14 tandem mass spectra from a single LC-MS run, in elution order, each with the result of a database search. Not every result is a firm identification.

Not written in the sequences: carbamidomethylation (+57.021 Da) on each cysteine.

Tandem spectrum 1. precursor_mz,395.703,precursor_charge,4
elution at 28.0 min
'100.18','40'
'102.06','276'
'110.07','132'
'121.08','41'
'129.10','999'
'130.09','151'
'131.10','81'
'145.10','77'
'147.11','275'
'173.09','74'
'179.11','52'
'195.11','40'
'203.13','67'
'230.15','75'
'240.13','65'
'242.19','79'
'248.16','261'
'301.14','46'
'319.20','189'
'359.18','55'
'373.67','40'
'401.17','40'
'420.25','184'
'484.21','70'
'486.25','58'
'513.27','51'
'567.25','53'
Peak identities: y1 at 147.11, y2 at 248.16, y3 at 319.20, y4 at 420.25, b2 at 242.19, b4 at 486.25, y1-18 at 129.10, y1-17 at 130.09, y2-18 at 230.15, imm. E at 102.06
Possible identities:
  LKEDTKEDAETATK via the M+1 peak (prob. 0.90)
Molecular formula: C65H111N17O28
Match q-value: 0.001
Organism: Physcomitrium patens
Residues whose order the peaks leave open: L1-K2, E3-D4, T5-E10

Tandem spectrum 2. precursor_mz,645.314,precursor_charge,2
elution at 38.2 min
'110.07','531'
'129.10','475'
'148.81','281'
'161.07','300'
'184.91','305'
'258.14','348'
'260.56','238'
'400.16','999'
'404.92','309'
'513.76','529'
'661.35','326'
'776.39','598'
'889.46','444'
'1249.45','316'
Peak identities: y6 at 661.35, y7 at 776.39, y8 at 889.46, y9(2+) at 513.76, b3 at 400.16, y1-18 at 129.10, y2-18 at 258.14, imm. H at 110.07
Possible identities:
  FDHIDAADKEK via the M+1 peak (prob. 0.90)
Molecular formula: C56H85N15O20
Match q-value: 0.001
Residues whose order the peaks leave open: F1-D2, A6-K11

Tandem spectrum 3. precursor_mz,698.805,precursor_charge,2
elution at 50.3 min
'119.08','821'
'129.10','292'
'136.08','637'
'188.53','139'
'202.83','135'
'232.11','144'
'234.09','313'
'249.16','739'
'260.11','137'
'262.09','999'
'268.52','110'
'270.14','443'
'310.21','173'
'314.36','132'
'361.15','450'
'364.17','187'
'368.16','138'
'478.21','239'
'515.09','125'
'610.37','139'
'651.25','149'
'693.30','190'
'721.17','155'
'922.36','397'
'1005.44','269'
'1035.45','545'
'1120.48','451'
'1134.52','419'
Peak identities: y3 at 364.17, y4 at 478.21, y6 at 693.30, y8 at 922.36, y9 at 1035.45, y10 at 1134.52, b2 at 262.09, b3 at 361.15, y1-18 at 129.10, a2 at 234.09, internal-CV-28 at 232.11, internal-CV at 260.11
Possible identities:
  TCVLNDNTNCGK via the M+1 peak (prob. 0.99)
Molecular formula: C53H90N18O22S2
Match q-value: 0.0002
Organism: Physcomitrium patens
Residues whose order the peaks leave open: T1-C2, N5-D6, N7-T8, C10-K12

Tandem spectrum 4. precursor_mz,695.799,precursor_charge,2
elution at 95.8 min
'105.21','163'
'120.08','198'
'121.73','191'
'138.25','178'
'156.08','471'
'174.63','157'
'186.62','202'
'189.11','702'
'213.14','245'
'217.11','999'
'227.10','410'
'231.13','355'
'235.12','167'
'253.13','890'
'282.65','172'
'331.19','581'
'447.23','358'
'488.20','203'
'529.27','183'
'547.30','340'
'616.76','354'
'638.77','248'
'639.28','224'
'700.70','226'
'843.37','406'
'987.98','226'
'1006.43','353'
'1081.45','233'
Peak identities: y1 at 156.08, y2 at 253.13, y7 at 843.37, y8 at 1006.43, y10(2+) at 616.76, y2-18 at 235.12
Possible identities:
  TGPEYSELCTPH (prob. 0.90)
Molecular formula: C59H87N15O22S
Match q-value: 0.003
Organism: Physcomitrium patens
Residues whose order the peaks leave open: T1-G2, P3-E4, S6-T10

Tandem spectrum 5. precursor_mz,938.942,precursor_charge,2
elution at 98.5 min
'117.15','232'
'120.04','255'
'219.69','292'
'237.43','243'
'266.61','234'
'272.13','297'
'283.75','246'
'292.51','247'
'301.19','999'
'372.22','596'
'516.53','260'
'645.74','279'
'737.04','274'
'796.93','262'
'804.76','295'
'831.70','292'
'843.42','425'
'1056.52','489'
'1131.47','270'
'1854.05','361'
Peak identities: y3 at 301.19, y4 at 372.22, y9 at 843.42, y11 at 1056.52, b3-18 at 272.13, b11-18 at 1131.47
Possible identities:
  STTTDTDVNVDADAVAPGK (prob. 0.60)

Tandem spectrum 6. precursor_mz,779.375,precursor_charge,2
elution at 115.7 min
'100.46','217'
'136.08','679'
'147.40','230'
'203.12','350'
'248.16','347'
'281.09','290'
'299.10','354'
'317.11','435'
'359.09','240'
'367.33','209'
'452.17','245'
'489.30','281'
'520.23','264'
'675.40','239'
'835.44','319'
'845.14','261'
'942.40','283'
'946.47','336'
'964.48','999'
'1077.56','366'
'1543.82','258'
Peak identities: y2 at 248.16, y4 at 489.30, y6 at 675.40, y7 at 835.44, y8 at 964.48, y9 at 1077.56, b4 at 317.11, y8-18 at 946.47, b4-18 at 299.10, imm. Y at 136.08
Possible identities:
  GGSDYIECSVQITK via the M+1 peak (prob. 0.99)
Molecular formula: C65H105N17O25S
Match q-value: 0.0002
Organism: Physcomitrium patens
Residues whose order the peaks leave open: G1-D4, S9-V10, Q11-I12, T13-K14

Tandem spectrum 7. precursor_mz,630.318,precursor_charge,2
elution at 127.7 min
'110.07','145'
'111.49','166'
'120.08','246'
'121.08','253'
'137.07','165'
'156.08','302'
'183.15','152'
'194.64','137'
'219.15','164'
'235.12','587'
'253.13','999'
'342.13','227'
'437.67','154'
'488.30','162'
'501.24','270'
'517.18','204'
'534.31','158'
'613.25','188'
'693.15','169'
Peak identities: y1 at 156.08, y2 at 253.13, y5 at 534.31, y2-18 at 235.12, a2 at 183.15, internal-PDEDGV at 613.25, imm. H at 110.07
Possible identities:
  LPDEDGVPAIPH (prob. 0.80)

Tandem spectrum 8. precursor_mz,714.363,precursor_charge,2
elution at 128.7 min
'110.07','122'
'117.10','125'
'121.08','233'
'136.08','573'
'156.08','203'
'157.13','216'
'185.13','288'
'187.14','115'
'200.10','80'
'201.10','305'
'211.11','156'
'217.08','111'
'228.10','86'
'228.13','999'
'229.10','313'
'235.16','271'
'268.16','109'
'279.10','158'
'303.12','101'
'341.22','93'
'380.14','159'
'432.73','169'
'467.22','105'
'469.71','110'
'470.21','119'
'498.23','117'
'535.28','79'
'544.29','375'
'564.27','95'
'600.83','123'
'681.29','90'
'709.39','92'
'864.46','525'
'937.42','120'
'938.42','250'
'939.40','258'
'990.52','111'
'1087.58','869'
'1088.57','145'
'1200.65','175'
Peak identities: y1 at 156.08, y4 at 498.23, y8 at 864.46, y8(2+) at 432.73, b2 at 185.13, b5 at 564.27, a2 at 157.13, internal-PGI at 268.16, internal-YDT at 380.14, imm. H at 110.07, imm. Y at 136.08
Possible identities:
  LAYDTPGIVNEVH (prob. 0.65)

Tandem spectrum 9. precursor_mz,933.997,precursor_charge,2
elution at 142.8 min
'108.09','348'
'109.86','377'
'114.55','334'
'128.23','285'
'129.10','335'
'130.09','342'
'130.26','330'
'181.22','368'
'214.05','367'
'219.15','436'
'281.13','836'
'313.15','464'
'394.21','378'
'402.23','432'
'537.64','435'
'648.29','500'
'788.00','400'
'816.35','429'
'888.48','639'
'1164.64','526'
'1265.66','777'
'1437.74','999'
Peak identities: y9 at 888.48, y11 at 1164.64, y12 at 1265.66, y14 at 1437.74, y1-18 at 129.10, y1-17 at 130.09, b4-18 at 313.15
Possible identities:
  TTAGVTATYLNDTIAAGVK (prob. 0.60)

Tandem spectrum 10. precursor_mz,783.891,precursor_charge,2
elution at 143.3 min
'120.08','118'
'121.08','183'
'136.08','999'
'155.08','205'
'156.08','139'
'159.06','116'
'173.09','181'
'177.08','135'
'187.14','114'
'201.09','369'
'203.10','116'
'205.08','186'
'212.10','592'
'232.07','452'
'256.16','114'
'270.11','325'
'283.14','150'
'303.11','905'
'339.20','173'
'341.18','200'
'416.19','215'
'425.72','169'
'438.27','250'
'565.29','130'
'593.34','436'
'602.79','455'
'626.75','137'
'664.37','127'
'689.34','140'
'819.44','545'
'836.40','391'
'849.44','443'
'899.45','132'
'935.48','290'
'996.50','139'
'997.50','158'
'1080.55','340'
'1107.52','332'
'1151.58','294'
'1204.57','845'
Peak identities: y1 at 156.08, y5 at 593.34, y7 at 819.44, y10 at 1080.55, y11 at 1151.58, b2 at 232.07, b3 at 303.11, b4 at 416.19, internal-ALA at 256.16, internal-PQI at 339.20, internal-PQIV at 438.27, internal-PEPQI at 565.29, internal-PEPQIV at 664.37, imm. F at 120.08
Possible identities:
  ACALAGGFPEPQIVH (prob. 0.99)
Molecular formula: C70H107N19O20S
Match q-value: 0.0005
Organism: Physcomitrium patens
Residues whose order the peaks leave open: A1-C2, G6-F8, P9-E10, P11-V14

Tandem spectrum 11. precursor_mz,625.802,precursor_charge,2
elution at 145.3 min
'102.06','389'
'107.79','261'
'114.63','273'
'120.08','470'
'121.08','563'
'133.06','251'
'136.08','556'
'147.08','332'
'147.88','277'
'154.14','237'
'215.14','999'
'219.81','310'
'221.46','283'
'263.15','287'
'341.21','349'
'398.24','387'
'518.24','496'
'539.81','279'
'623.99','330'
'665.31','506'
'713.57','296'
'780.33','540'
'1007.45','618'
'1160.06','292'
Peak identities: y4 at 518.24, y5 at 665.31, y6 at 780.33, y9 at 1007.45, a1 at 102.06, a2 at 215.14, imm. F at 120.08
Possible identities:
  EIGGIDFPMDR via the M+1 peak (prob. 0.85)
Molecular formula: C54H84N14O18S
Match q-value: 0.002
Residues whose order the peaks leave open: E1-I2, G3-I5, P8-R11

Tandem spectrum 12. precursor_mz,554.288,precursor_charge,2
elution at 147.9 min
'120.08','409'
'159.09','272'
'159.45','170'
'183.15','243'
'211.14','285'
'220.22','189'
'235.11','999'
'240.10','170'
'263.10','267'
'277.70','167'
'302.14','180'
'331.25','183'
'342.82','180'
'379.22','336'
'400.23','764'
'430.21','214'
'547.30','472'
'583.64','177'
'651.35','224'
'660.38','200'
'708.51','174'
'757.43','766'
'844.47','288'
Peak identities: y4 at 400.23, y5 at 547.30, y6 at 660.38, y7 at 757.43, y7(2+) at 379.22, y8 at 844.47, b2 at 263.10, a2 at 235.11, internal-PL-28 at 183.15, internal-PL at 211.14, imm. F at 120.08
Possible identities:
  DFSPLFPGAR via the M+1 peak (prob. 0.99)
Molecular formula: C52H75N13O14
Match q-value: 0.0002
Organism: Physcomitrium patens
Residues whose order the peaks leave open: D1-F2, P7-R10

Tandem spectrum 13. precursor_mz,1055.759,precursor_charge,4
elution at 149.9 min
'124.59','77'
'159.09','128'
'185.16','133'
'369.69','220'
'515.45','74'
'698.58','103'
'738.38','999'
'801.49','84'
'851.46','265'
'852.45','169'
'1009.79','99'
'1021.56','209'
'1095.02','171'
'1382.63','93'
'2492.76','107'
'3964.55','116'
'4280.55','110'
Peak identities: y7 at 738.38, y7(2+) at 369.69, y8 at 851.46, y10 at 1021.56, b25(2+) at 1382.63, a2 at 185.16, imm. W at 159.09
Possible identities:
  IVGPN[Deamidated]ATGETCHIVIDHGGQMPYWEGQSYGIIPPGENPK (prob. 0.30)
  IVGPNATGETCHIVIDHGGQMPYWEGQSYGIIPPGENPK via the M+1 peak (prob. 0.20)
  IVGPNATGETCHIVIDHGGQ[Deamidated]MPYWEGQSYGIIPPGENPK (prob. 0.05)

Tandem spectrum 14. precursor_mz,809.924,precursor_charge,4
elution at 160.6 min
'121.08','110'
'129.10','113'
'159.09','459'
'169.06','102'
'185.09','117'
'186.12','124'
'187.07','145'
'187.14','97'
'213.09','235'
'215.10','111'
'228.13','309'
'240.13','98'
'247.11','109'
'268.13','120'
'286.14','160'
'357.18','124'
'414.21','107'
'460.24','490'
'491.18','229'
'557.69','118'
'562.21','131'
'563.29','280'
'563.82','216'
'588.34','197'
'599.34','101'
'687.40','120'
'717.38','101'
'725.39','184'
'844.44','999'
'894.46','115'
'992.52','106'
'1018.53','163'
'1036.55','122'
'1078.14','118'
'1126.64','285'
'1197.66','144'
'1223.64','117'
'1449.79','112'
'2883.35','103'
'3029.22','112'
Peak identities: y4 at 460.24, y5 at 588.34, y6 at 687.40, y10 at 1126.64, y10(2+) at 563.82, y11 at 1197.66, y11(2+) at 599.34, y15(2+) at 844.44, y15(3+) at 563.29, b2 at 187.07, b3 at 286.14, b4 at 357.18, b11 at 1036.55, b14(2+) at 725.39, y1-18 at 129.10, b2-18 at 169.06, b3-18 at 268.13, b11-18 at 1018.53, internal-PS at 185.09, internal-PD at 213.09, internal-LN at 228.13, internal-WLN at 414.21, internal-PDYD at 491.18, internal-PDYDA at 562.21, imm. W at 159.09
Possible identities:
  EGVATAISHGLWLNVPDYDAPTQLVKPSEK via the M+1 peak (prob. 0.90)
Molecular formula: C146H227N37O46
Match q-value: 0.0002
Residues whose order the peaks leave open: E1-G2, T5-L11, W12-N14, P16-D19, P21-L24, P27-K30

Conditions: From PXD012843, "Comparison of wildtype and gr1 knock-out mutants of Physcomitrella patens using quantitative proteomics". Sample organism: Physcomitrium patens. Experimental condition: material: protonema; treatment: high light; time: 1 h; mixed genotypes: wild type background (plastid roGFP2 sensor line) and gr1 knockout. The peptides come from proteins digested with trypsin. Peptides were fragmented with HCD and the spectra were recorded on Q Exactive.